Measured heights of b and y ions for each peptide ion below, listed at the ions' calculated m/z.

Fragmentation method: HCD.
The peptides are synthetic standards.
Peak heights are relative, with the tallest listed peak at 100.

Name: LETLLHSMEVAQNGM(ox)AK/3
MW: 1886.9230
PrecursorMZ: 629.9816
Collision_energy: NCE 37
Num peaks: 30
147.113 21 y1
218.150 37 y2
243.134 100 b2
332.658 6 y6++
344.182 30 b3
365.185 15 y3
368.176 2 y7++
397.724 4 b7++
422.207 46 y4
457.266 11 b4
527.766 3 b9++
536.250 68 y5
570.350 5 b5
659.798 31 y12++
664.308 37 y6
707.409 20 b6
716.340 4 y13++
735.345 79 y7
772.882 3 y14++
794.441 27 b7
823.405 8 y15++
834.414 20 y8
925.481 17 b8
963.456 14 y9
1054.524 62 b9
1094.497 17 y10
1153.592 12 b10
1181.529 29 y11
1224.629 5 b11
1318.588 11 y12

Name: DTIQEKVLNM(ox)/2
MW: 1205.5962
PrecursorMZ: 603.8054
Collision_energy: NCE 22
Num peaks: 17
166.053 48 y1
217.082 28 b2
280.096 97 y2
330.166 20 b3
393.180 26 y3
439.226 24 y7++
458.225 22 b4
492.249 11 y4
495.768 65 y8++
587.267 20 b5
620.344 28 y5
749.386 67 y6
814.430 35 b7
877.445 100 y7
927.515 82 b8
990.529 16 y8
1041.557 26 b9

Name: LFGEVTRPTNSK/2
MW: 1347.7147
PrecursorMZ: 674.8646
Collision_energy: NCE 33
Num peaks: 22
147.113 9 y1
234.145 12 y2
261.160 29 b2
318.181 14 b3
348.188 4 y3
447.224 10 b4
449.235 2 y4
451.756 4 y8++
501.274 1 b9++
516.278 5 y9++
544.788 35 y10++
546.288 19 y5
618.323 68 y11++
702.389 9 y6
803.437 44 y7
902.505 30 y8
1001.541 3 b9
1031.548 10 y9
1088.569 100 y10
1115.584 7 b10
1202.616 4 b11
1235.638 14 y11

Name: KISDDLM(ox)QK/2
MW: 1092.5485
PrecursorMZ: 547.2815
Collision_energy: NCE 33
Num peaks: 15
147.113 9 y1
242.186 12 b2
275.171 10 y2
329.218 1 b3
422.207 13 y3
444.245 6 b4
535.291 16 y4
559.272 8 b5
650.318 14 y5
672.356 9 b6
765.345 9 y6
819.392 5 b7
852.377 100 y7
947.450 4 b8
965.461 36 y8

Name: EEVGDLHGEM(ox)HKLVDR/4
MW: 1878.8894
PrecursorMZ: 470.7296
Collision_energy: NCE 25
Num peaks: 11
175.119 2 y1
259.092 1 b2
413.208 3 y10+++
450.903 13 y11+++
489.245 6 y12+++
502.298 2 y4
508.253 100 y13+++
541.275 46 y14+++
550.779 6 y9++
584.290 2 y15+++
619.309 4 y10++

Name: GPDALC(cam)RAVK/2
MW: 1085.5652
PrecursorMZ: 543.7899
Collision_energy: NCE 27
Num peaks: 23
147.113 55 y1
155.081 14 b2
246.181 10 y2
270.108 33 b3
317.218 6 y3
341.146 20 b4
373.721 1 y6++
385.684 2 b7++
409.239 43 y7++
421.203 21 b8++
454.230 11 b5
466.753 18 y8++
470.737 18 b9++
473.319 9 y4
515.279 24 y9++
614.260 2 b6
633.350 44 y5
746.434 36 y6
770.361 8 b7
817.471 26 y7
841.398 20 b8
932.498 29 y8
940.467 100 b9

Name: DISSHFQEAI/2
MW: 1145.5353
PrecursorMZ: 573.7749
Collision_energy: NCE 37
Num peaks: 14
132.102 100 y1
203.139 46 y2
229.118 58 b2
316.150 3 b3
332.182 2 y3
408.188 4 b7++
472.709 2 b8++
540.241 48 b5
687.310 41 b6
744.367 4 y6
815.368 44 b7
918.432 8 y8
944.411 51 b8
1015.448 11 b9

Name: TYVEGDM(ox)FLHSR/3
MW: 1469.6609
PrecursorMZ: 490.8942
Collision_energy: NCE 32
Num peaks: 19
175.119 17 y1
200.109 3 y3++
262.151 57 y2
265.118 72 b2
330.185 6 y5++
364.187 6 b3
399.210 100 y3
403.703 21 y6++
461.216 12 y7++
489.727 58 y8++
512.294 58 y4
554.248 41 y9++
603.782 34 y10++
659.362 46 y5
685.314 3 y11++
806.398 13 y6
921.425 6 y7
978.446 42 y8
1107.489 15 y9